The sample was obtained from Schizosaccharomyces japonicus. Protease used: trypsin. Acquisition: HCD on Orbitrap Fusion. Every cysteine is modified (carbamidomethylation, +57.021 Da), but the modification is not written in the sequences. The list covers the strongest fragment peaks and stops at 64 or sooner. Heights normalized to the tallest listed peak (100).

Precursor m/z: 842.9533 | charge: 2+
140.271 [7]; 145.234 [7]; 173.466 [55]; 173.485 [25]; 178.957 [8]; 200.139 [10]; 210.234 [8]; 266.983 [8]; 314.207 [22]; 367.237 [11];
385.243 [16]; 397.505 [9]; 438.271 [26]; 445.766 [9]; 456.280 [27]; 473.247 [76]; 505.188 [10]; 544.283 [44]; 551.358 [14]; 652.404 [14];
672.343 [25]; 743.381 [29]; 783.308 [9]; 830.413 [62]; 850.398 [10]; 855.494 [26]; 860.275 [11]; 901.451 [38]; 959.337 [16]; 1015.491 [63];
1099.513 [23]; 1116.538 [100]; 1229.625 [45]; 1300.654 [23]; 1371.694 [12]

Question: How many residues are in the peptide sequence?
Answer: Residues: 17.

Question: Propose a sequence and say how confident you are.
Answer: SILAALTNASAQAPSNR
Probability: 99%
Next best: -

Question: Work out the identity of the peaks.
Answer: 314.21 [b3], 367.24 [b4-H2O], 385.24 [b4], 438.27 [b5-H2O], 456.28 [b5], 473.25 [y4], 544.28 [y5], 551.36 [b6-H2O], 652.40 [b7-H2O], 672.34 [y6], 743.38 [y7], 830.41 [y8], 855.49 [b9], 901.45 [y9], 1015.49 [y10], 1099.51 [y11-NH3], 1116.54 [y11], 1229.63 [y12], 1300.65 [y13], 1371.69 [y14]

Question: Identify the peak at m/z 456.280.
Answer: You are looking at b5 at m/z 456.280, which corresponds to the first 5 residues (SILAA), charge 1+.

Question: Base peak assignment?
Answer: At m/z 1116.538 the ion is y11, which denotes the last 11 residues (TNASAQAPSNR), charge 1+.

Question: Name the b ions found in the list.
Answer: b3, b4, b5 and b9.